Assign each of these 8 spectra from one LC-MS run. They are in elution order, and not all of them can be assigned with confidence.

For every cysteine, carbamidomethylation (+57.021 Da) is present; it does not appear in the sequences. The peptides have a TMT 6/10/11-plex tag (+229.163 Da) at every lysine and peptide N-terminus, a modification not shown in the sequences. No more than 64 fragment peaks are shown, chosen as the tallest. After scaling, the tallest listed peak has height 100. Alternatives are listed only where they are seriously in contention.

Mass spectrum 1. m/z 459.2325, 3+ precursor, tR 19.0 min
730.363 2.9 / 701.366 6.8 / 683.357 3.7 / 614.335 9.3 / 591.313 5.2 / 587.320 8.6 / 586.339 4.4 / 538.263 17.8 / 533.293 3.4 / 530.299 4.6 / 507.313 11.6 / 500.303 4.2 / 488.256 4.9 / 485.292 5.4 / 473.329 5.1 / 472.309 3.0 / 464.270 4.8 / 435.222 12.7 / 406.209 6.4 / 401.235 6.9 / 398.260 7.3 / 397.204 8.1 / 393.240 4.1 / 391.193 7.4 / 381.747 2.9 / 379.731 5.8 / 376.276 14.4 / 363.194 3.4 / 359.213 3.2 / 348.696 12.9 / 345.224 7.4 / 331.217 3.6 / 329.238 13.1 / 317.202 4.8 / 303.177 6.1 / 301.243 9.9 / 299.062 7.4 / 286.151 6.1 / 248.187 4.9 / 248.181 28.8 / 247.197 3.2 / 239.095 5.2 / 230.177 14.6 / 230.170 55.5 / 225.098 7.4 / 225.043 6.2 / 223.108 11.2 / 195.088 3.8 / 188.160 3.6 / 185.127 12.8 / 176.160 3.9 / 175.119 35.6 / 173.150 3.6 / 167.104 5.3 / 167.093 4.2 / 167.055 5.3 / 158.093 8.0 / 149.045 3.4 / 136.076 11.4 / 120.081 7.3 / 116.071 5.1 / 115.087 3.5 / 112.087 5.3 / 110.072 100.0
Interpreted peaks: y1 +R at 175.119; y3 +SE at 391.193; y4 +F at 538.263; b1 +V at 329.238; b2 +S[Dehydrated] at 398.260; b3 +S at 485.292; b4 +E at 614.335; b5 +S at 701.366; y1-NH3 at 158.093; y2-H2O at 286.151; b5-H2O at 683.357; a1 at 301.243; a4 at 586.339; imm H at 110.072; imm R-NH3 at 112.087; imm F at 120.081; intact tag at 230.170
Sequences that fit:
1. VS[Dehydrated]SESHFSER, probability 65%
2. VSS[Dehydrated]ESHFSER, probability 15%
3. VSSES[Dehydrated]HFSER, probability 10%
The site of the modification is ambiguous.
Measured neutral mass: 1374.676 Da

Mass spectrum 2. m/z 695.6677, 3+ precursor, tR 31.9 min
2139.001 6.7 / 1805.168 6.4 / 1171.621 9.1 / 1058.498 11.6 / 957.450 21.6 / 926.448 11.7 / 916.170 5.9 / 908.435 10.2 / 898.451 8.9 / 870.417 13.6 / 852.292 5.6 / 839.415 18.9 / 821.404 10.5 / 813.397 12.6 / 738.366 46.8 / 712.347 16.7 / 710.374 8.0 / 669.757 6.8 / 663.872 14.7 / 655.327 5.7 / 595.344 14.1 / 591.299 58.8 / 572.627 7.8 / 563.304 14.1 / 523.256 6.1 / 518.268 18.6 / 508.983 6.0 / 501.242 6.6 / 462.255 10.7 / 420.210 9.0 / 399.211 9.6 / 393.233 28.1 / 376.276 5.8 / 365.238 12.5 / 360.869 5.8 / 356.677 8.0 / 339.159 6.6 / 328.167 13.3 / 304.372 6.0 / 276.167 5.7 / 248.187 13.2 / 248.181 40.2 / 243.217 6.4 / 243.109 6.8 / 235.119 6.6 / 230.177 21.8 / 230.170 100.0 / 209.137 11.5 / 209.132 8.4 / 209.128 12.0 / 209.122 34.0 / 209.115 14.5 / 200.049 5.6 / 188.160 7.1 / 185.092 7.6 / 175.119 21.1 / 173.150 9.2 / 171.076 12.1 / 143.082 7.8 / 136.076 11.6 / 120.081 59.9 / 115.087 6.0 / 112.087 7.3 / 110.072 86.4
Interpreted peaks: y1 +R at 175.119; y2 +T at 276.167; y4 +NQ at 518.268; y5 +H at 655.327; y5++ at 328.167; y6 +G at 712.347; y6++ at 356.677; y7 +T at 813.397; y8 +G at 870.417; y9 +S at 957.450; y10 +T at 1058.498; b1 +Y at 393.233; b2 +S[Dehydrated] at 462.255; b3 +E at 591.299; b4 +F at 738.366; b5 +T at 839.415; b6 +S at 926.448; y4-NH3 at 501.242; b5-H2O at 821.404; b6-H2O at 908.435; a1 at 365.238; a3 at 563.304; a4 at 710.374; a6 at 898.451; int. NQ at 243.109; imm H at 110.072; imm R-NH3 at 112.087; imm F at 120.081; imm Y at 136.076; intact tag at 230.170
Sequences that fit:
1. YS[Dehydrated]EFTSTTSGTGHNQTR, probability 90%
PTMs: dehydration on S2
Bonds covered: 15 of 16
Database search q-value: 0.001
Measured neutral mass: 2083.981 Da

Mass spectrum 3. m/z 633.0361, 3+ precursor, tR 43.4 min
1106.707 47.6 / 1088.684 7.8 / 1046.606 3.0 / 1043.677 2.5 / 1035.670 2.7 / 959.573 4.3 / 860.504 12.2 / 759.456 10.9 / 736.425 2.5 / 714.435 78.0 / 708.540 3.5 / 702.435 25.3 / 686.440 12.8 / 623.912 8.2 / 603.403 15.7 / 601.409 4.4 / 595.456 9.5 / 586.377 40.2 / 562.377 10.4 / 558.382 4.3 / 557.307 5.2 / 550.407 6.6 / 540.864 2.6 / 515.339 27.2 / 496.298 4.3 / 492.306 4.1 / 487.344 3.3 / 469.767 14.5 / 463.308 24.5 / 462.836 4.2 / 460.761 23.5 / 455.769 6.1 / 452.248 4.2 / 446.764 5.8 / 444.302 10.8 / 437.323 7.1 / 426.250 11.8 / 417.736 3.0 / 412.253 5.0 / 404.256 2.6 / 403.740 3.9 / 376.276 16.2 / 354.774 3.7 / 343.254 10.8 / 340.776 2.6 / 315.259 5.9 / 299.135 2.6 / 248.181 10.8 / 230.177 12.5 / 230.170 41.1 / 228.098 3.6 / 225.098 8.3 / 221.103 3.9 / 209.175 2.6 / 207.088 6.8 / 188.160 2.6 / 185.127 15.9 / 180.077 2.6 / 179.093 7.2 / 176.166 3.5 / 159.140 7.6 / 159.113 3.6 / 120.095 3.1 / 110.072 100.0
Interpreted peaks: y1 +K at 376.276; y2 +S at 463.308; y3 +V at 562.377; y5 +S[Dehydrated]A at 702.435; y6 +G at 759.456; y7 +T at 860.504; y8 +V at 959.573; y9 +S at 1046.606; b1 +I at 343.254; b2 +T at 444.302; b3 +A at 515.339; b4 +A at 586.377; b5 +Q at 714.435; b6++ +H at 426.250; b7++ +S at 469.767; b6-NH3++ at 417.736; b7-H2O++ at 460.761; a1 at 315.259; a3 at 487.344; a4 at 558.382; a5 at 686.440; int. HS-H2O at 207.088; int. HS at 225.098; int. TGS[Dehydrated] at 228.098; int. TGS[Dehydrated]A at 299.135; imm H at 110.072; intact tag at 230.170
Sequences that fit:
1. ITAAQHSVTGS[Dehydrated]AVSK, probability 85%
PTMs: dehydration on S11
Bonds covered: 13 of 14
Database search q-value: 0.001
Measured neutral mass: 1896.086 Da

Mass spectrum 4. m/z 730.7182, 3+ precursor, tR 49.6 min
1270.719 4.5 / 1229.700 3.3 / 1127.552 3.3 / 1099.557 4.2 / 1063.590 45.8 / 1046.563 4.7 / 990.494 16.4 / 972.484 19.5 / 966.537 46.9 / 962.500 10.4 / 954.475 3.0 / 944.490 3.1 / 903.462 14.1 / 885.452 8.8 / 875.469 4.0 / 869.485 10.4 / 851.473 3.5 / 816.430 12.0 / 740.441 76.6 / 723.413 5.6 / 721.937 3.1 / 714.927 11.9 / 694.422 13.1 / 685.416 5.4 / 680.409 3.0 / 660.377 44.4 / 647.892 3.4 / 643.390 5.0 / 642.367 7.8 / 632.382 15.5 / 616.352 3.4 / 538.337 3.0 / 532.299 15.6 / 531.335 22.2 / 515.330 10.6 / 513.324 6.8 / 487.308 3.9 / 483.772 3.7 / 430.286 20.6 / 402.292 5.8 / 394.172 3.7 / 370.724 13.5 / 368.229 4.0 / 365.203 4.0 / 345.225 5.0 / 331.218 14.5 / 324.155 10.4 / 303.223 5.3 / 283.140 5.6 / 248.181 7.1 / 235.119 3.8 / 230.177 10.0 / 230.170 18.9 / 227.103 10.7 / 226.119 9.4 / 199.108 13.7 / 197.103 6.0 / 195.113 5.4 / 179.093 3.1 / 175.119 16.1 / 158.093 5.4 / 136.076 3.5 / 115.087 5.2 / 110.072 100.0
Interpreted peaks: y1 +R at 175.119; y3 +GL at 345.225; y5 +GL at 515.330; y6 +Q at 643.390; y7 +P at 740.441; y7++ at 370.724; y8 +E at 869.485; y9 +P at 966.537; y9++ at 483.772; y10 +P at 1063.590; y10++ at 532.299; b1 +T at 331.218; b2 +V at 430.286; b3 +T at 531.335; b4 +E at 660.377; b6 +S[Dehydrated]S at 816.430; b7 +S at 903.462; b8 +S at 990.494; b9 +H at 1127.552; y1-NH3 at 158.093; y7-NH3 at 723.413; y8-H2O at 851.473; y10-NH3 at 1046.563; b3-H2O at 513.324; b4-H2O at 642.367; b7-H2O at 885.452; b8-H2O at 972.484; a1 at 303.223; a2 at 402.292; a4 at 632.382; a7 at 875.469; a8 at 962.500; a9 at 1099.557; int. PP at 195.113; int. PE-CO at 199.108; int. PQ at 226.119; int. PE at 227.103; int. HP at 235.119; int. PQG at 283.140; int. PPE at 324.155; imm H at 110.072; intact tag at 230.170
Sequences that fit:
1. TVTES[Dehydrated]SSSHPPEPQGLGLR, probability 65%
2. TVTESS[Dehydrated]SSHPPEPQGLGLR, probability 15%
3. TVTESSS[Dehydrated]SHPPEPQGLGLR, probability 10%
The site of the modification is ambiguous.
Measured neutral mass: 2189.133 Da

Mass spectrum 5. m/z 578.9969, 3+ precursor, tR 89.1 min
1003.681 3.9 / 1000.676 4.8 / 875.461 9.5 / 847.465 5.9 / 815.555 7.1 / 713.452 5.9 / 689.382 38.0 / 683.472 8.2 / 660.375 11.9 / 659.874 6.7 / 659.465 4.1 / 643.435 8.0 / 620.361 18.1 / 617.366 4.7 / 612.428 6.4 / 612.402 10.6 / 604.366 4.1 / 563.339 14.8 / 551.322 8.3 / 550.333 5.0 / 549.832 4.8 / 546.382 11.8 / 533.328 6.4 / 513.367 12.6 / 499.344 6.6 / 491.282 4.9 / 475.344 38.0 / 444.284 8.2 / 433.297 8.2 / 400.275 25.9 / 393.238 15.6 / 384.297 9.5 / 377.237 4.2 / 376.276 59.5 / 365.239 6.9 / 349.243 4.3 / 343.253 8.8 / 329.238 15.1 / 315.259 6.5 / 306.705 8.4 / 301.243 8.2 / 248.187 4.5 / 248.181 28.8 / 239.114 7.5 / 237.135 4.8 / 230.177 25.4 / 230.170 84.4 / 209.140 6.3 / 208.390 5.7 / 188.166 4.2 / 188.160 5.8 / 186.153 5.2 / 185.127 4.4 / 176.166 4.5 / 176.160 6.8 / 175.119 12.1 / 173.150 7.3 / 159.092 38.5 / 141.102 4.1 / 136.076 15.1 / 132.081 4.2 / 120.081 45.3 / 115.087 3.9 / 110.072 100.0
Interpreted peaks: y1 +K at 376.276; y2 +V at 475.344; y3 +H at 612.402; y3++ at 306.705; y4 +T at 713.452; b1 +V at 329.238; b2 +A at 400.275; b3 +Y at 563.339; b4 +G at 620.361; b5 +S[Dehydrated] at 689.382; b6 +W at 875.461; a1 at 301.243; a6 at 847.465; int. HV-CO at 209.140; int. HV at 237.135; int. TH at 239.114; imm H at 110.072; imm F at 120.081; imm Y at 136.076; imm W at 159.092; intact tag at 230.170
Sequences that fit:
1. VAYGS[Dehydrated]WFTHVK, probability 90%
PTMs: dehydration on S5
Bonds covered: 10 of 10
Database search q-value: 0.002
Measured neutral mass: 1733.969 Da

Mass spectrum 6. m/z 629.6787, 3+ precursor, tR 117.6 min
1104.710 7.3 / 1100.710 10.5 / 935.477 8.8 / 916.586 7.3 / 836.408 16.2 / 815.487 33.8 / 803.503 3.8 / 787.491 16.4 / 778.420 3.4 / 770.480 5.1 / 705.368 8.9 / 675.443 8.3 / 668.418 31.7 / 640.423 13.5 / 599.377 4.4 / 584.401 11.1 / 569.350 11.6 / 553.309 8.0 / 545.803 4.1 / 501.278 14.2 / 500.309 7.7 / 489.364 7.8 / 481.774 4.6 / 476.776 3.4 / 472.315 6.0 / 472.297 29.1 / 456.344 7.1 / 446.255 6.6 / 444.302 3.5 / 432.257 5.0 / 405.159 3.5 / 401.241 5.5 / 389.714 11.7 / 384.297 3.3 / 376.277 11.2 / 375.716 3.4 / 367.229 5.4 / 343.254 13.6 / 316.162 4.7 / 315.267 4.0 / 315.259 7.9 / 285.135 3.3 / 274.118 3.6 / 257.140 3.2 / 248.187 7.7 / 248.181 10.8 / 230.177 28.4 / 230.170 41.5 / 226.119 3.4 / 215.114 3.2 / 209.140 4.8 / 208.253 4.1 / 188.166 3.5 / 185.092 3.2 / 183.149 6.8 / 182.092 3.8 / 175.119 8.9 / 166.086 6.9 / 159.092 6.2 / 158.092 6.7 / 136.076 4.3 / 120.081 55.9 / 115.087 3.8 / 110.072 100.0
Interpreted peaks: y1 +R at 175.119; y4 +VTG at 432.257; y5 +S[Dehydrated] at 501.278; y7 +GF at 705.368; y8 +M at 836.408; y9 +V at 935.477; b1 +I at 343.254; b2 +E at 472.297; b3 +P at 569.350; b4 +V at 668.418; b5 +F at 815.487; b6++ +H at 476.776; y1-NH3 at 158.092; y2-NH3 at 215.114; y3-NH3 at 316.162; a1 at 315.259; a2 at 444.302; a4 at 640.423; a5 at 787.491; int. FH-CO at 257.140; int. GFS[Dehydrated] at 274.118; int. FH at 285.135; int. MGFS[Dehydrated] at 405.159; imm H at 110.072; imm F at 120.081; intact tag at 230.170
Sequences that fit:
1. IEPVFHVMGFS[Dehydrated]VTGR, probability 90%
PTMs: dehydration on S11
Bonds covered: 11 of 14
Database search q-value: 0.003
Measured neutral mass: 1886.014 Da

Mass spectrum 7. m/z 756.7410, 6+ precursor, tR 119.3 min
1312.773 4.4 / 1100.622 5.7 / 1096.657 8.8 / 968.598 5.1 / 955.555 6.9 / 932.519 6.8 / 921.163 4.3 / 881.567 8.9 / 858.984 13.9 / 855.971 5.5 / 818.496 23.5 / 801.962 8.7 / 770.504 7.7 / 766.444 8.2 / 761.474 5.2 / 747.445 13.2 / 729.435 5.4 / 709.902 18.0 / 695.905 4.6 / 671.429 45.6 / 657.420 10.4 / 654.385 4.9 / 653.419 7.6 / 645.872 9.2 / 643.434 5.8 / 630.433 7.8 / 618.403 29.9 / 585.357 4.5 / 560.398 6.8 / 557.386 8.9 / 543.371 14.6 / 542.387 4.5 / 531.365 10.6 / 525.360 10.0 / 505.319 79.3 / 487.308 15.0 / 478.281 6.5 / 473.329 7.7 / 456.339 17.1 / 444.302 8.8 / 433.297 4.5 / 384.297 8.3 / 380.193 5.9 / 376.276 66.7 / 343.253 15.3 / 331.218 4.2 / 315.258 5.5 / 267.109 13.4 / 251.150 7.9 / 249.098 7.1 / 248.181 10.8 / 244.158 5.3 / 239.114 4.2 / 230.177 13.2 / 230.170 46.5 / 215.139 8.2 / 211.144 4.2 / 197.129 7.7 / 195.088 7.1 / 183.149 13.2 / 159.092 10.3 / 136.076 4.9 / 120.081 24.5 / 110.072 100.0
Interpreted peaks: y1 +K at 376.276; y2 +E at 505.319; y3 +L at 618.403; y4 +E at 747.445; b1 +L at 343.253; b2 +L at 456.339; b3 +S at 543.371; b4 +Q at 671.429; b6 +PI at 881.567; b7 +S at 968.598; b8 +Q at 1096.657; b10++ +HG at 645.872; b11++ +Q at 709.902; b12++ +L at 766.444; b13++ +A at 801.962; b14++ +N at 858.984; b15++ +F at 932.519; y2-H2O at 487.308; y2-H2O++ at 244.158; y4-H2O at 729.435; b3-H2O at 525.360; b4-H2O at 653.419; a1 at 315.258; a4 at 643.434; int. PI-CO at 183.149; int. HG at 195.088; int. PI at 211.144; int. HE-CO at 239.114; int. HE-H2O at 249.098; int. HL at 251.150; int. HE at 267.109; int. EHL at 380.193; imm H at 110.072; imm F at 120.081; imm W at 159.092; intact tag at 230.170
Sequences that fit:
1. LLSQPISQHGQLANFLQAHEHLSWLHEINSQELEK via the M+2 peak, probability 75%
2. LLSQPISQHGQLANFLQAHEHLSWLHEIN[Deamidated]SQELEK via the M+1 peak, probability 10%
3. LLSQPISQHGQLANFLQAHEHLSWLHEINSQ[Deamidated]ELEK via the M+1 peak, probability 5%
4. LLSQPISQHGQLANFLQ[Deamidated]AHEHLSWLHEINSQELEK via the M+1 peak, probability 5%
A deamidated peptide is hard to tell from a heavier isotope of the unmodified one.
Measured neutral mass: 4534.402 Da (M+2 peak)

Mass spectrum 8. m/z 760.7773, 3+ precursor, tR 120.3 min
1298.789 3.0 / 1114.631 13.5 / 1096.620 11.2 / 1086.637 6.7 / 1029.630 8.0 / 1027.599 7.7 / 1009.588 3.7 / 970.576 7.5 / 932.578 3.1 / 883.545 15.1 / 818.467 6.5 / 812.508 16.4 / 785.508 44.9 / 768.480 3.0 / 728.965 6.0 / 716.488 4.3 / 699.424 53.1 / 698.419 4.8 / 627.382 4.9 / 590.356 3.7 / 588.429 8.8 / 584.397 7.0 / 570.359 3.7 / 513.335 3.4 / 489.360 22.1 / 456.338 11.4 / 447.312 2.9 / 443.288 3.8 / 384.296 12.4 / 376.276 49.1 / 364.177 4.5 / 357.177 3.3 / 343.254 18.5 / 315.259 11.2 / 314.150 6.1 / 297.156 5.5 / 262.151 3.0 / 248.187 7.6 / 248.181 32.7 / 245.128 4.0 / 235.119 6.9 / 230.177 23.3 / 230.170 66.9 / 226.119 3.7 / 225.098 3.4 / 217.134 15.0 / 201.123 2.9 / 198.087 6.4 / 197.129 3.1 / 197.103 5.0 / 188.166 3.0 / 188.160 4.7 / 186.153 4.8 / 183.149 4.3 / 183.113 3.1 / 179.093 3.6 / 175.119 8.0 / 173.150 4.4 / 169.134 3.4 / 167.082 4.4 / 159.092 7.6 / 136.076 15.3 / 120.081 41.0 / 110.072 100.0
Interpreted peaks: y1 +K at 376.276; y2 +L at 489.360; y3 +V at 588.429; y4 +Q at 716.488; y5 +S[Dehydrated] at 785.508; y6 +F at 932.578; y7 +P at 1029.630; b1 +I at 343.254; b2 +L at 456.338; b3 +Q at 584.397; b4 +D at 699.424; b5 +I at 812.508; b6 +A at 883.545; b7 +S at 970.576; b8 +G at 1027.599; b9 +S at 1114.631; y5-NH3 at 768.480; b8-H2O at 1009.588; b9-H2O at 1096.620; a1 at 315.259; a9 at 1086.637; int. SH-CO at 197.103; int. S[Dehydrated]Q at 198.087; int. PF-CO at 217.134; int. SH at 225.098; int. HP at 235.119; int. PF at 245.128; int. S[Dehydrated]QV at 297.156; int. PFS[Dehydrated] at 314.150; int. LQD at 357.177; imm H at 110.072; imm F at 120.081; intact tag at 230.170
Sequences that fit:
1. ILQDIASGSHPFS[Dehydrated]QVLK, probability 90%
PTMs: dehydration on S13
Bonds covered: 16 of 16
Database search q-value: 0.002
Measured neutral mass: 2279.310 Da

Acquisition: In terms of species, the sample is from Homo sapiens. Sample conditions: run type: fraction series; material: cells; fraction: 8. Protein digestion was performed with trypsin. Acquisition: HCD on Q Exactive HF.